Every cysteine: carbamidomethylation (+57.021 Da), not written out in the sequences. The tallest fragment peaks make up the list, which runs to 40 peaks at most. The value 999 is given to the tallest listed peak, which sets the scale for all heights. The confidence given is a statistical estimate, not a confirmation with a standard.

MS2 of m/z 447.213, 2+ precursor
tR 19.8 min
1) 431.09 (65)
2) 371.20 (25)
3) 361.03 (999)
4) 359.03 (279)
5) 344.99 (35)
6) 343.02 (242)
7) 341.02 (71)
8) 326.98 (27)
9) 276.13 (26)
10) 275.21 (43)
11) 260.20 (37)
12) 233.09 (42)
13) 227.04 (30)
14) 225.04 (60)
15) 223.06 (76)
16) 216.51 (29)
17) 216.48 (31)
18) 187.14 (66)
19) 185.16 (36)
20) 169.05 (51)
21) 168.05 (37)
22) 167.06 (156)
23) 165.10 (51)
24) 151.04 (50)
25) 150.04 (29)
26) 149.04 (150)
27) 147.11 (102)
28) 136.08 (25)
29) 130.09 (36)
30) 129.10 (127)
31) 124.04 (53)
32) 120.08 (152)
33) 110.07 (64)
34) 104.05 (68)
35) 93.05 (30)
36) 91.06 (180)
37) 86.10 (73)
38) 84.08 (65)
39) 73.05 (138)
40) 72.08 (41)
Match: MEYVHSK
Probability: 85%
Close rivals: anything else [15%]
Mods: none | Chemical formula: C39H60N10O12S | Monoisotopic mass: 892.4113 Da | Intensity explained: 15% | Backbone bonds with an ion: 2 of 6 | Precursor neutral mass: 892.411 Da | Order taken from the database: M1-V4, H5-S6
Labelled peaks: 129.10 = y1-18; 147.11 = y1; 104.05 = immonium M; 84.08 = immonium K-17; 110.07 = immonium H; 233.09 = a2; 72.08 = immonium V; 130.09 = y1-17; 136.08 = immonium Y; 371.20 = y3

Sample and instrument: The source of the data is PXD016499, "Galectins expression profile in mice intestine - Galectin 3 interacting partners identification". Source organism: Mus musculus. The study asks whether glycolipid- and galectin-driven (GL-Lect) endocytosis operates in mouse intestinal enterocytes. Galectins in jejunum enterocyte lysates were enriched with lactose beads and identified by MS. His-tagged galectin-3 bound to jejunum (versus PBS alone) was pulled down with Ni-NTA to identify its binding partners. The sample: strain: C57BL/6; material: jejunum enterocytes. The protein sample was treated with trypsin for digestion. The data were collected using HCD fragmentation.